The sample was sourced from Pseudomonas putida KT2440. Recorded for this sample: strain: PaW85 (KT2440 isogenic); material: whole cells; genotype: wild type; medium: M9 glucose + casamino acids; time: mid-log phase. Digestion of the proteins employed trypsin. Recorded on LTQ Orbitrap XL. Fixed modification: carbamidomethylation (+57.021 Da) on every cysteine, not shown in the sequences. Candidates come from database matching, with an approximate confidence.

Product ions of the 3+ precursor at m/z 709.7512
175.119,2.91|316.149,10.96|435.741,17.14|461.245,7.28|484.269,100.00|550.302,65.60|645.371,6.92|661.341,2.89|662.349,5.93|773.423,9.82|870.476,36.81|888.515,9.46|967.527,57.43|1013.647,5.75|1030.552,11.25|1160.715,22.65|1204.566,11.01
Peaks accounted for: 175.119: y1; 461.245: y5; 645.371: y7; 773.423: y8; 870.476: y9; 435.741: y9^2; 967.527: y10; 484.269: y10^2; 1013.647: b9; 1160.715: b10
Proposed peptides:
1. KKIALVNVFFPPQAIGGATR: strong
Modifications: none; Chemical formula: C100H163N27O24; Mass error: -2.2 ppm; Matched intensity: 69%; Backbone bonds with an ion: 7 of 19; Organism: Pseudomonas putida; Observed mass: 2126.232 Da; Order not fixed by the main ion series: K1-F9, A14-I15, G16-T19